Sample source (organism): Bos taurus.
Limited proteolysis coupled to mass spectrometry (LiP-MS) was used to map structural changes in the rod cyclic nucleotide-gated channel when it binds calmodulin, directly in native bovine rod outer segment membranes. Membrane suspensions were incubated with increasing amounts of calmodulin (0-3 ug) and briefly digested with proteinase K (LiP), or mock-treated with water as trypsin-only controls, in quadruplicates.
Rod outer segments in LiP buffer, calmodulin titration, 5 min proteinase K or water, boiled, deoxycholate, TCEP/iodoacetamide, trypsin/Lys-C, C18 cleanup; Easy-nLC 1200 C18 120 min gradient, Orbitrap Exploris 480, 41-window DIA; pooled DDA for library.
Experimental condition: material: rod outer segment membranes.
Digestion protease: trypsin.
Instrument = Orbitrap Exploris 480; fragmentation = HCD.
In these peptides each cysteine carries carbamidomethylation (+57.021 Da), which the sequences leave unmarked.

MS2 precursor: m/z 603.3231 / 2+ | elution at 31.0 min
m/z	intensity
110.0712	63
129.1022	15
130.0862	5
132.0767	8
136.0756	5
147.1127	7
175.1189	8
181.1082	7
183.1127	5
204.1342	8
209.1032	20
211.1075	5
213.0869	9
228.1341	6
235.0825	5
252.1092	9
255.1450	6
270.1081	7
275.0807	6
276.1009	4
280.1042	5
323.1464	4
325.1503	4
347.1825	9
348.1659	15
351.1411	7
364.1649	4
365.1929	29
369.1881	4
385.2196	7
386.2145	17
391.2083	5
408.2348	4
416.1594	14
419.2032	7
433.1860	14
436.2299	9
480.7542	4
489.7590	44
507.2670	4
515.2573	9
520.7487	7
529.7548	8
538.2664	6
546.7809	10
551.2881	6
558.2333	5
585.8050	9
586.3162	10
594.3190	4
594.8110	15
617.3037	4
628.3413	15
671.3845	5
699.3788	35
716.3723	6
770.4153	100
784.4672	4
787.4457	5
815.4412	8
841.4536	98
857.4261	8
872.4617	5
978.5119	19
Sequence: LNHAAALEGGPR (prob. 99%)
Chemical formula: C51H84N18O16
Precursor mass error: +0.3 ppm
Explained intensity: 72%
Backbone bonds with an ion: 9 of 11
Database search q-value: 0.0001
Source protein: Retinal guanylyl cyclase 1 (GUCY2D, P55203)
Taxon: Bos taurus
Observed mass: 1204.632 Da
Peak assignments: [(110.0712, "imm(H)"), (175.1189, "y(1)"), (181.1082, "int. HA-CO"), (209.1032, "int. HA"), (211.1075, "b(2)-NH3"), (228.1341, "b(2)"), (252.1092, "int. NH"), (255.1450, "y(2)-NH3"), (323.1464, "int. NHA"), (347.1825, "b(3)-H2O"), (348.1659, "b(3)-NH3"), (365.1929, "b(3)"), (369.1881, "y(4)-NH3"), (386.2145, "y(4)"), (408.2348, "a(4)"), (419.2032, "b(4)-NH3"), (436.2299, "b(4)"), (480.7542, "y(10)-H2O++"), (489.7590, "y(10)++"), (507.2670, "b(5)"), (515.2573, "y(5)"), (538.2664, "y(11)-NH3++"), (546.7809, "y(11)++"), (594.3190, "precursor-H2O++"), (594.8110, "precursor-NH3++"), (628.3413, "y(6)"), (699.3788, "y(7)"), (770.4153, "y(8)"), (841.4536, "y(9)"), (978.5119, "y(10)")]